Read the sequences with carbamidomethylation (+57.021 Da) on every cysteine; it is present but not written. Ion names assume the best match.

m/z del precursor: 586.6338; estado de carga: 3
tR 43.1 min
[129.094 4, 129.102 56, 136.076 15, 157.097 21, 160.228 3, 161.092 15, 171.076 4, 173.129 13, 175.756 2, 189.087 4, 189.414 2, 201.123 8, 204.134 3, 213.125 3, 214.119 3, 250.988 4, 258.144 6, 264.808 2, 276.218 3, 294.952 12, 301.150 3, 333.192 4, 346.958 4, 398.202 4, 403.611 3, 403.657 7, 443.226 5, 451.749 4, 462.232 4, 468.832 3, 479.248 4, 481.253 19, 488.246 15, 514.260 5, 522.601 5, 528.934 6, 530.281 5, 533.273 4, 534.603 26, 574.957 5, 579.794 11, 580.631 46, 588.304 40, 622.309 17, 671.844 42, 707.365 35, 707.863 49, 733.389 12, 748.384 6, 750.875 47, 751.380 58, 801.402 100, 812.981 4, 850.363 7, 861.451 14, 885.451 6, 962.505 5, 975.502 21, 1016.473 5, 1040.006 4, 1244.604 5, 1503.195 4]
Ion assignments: 801.402 [y15^2]; 751.380 [y14^2 13C]; 129.102 [a2]; 707.863 [y13^2 13C]; 750.875 [y14^2]; 580.631 [prec-H2O^3]; 671.844 [y12^2]; 707.365 [y13^2]; 534.603 [y15^3]; 157.097 [b2]; 622.309 [y11^2]; 161.092 [internal-TS-CO]; 173.129 [internal-VT-CO]; 201.123 [internal-VT]; 885.451 [y8]; 258.144 [b3]; 748.384 [y7]; 443.226 [y8^2]; 189.087 [internal-TS]; 171.076 [internal-TS-H2O]; 398.202 [b5-H2O]; 204.134 [y2]; 214.119 [internal-VN]
Proposed peptides:
- GVTSAVNIMHSSLQQ(deam)GK (toss-up, 50%)
- GVTSAVNIMHSSLQ(deam)QGK (toss-up, 45%)
From protein: Conserved oligomeric Golgi complex subunit 4 (COG4, Q9H9E3)
Species: Homo sapiens

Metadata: Organism(s): Homo sapiens. The peptides come from proteins digested with trypsin. Which fragmentation method? HCD.